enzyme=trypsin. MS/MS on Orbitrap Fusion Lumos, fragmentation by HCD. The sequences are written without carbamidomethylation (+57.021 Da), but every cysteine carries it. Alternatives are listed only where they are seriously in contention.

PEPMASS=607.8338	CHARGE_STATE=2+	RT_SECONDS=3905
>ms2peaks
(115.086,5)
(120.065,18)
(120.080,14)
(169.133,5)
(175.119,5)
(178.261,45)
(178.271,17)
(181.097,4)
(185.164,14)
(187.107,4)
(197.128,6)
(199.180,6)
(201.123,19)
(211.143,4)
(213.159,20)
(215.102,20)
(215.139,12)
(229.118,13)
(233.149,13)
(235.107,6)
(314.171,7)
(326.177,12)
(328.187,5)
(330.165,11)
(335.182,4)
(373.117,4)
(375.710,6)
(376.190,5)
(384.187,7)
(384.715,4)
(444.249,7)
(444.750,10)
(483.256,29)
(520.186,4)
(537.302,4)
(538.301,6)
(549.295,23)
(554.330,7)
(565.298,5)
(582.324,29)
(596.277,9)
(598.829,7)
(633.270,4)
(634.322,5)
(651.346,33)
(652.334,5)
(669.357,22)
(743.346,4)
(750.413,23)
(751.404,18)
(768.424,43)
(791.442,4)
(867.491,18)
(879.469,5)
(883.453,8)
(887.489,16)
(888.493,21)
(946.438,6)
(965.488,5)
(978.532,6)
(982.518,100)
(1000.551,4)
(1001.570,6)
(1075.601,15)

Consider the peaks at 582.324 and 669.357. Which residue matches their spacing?
The match is serine (S): gap 87.033, residue mass 87.032.

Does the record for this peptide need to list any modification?
No.

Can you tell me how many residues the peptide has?
A total of 12 residues.

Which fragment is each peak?
y1 = 120.065 | a2 = 169.133 | VS internal = 187.107 | b2 = 197.128 | DL-CO internal = 201.123 | VD internal = 215.102 | y2-H2O = 215.139 | DL internal = 229.118 | y2 = 233.149 | VVD internal = 314.171 | VDL internal = 328.187 | y3-H2O = 330.165 | PTAN internal = 384.187 | b5 = 483.256 | a6 = 554.330 | b6-NH3 = 565.298 | b6 = 582.324 | prec-H2O++ = 598.829 | b7-H2O = 651.346 | b7-NH3 = 652.334 | b7 = 669.357 | b8-H2O = 750.413 | b8-NH3 = 751.404 | b8 = 768.424 | b9 = 867.491 | b10-NH3 = 965.488 | b10 = 982.518

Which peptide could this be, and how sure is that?
VPTANVSVVDLT 0.95

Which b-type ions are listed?
b2, b5, b6, b7, b8, b9 and b10.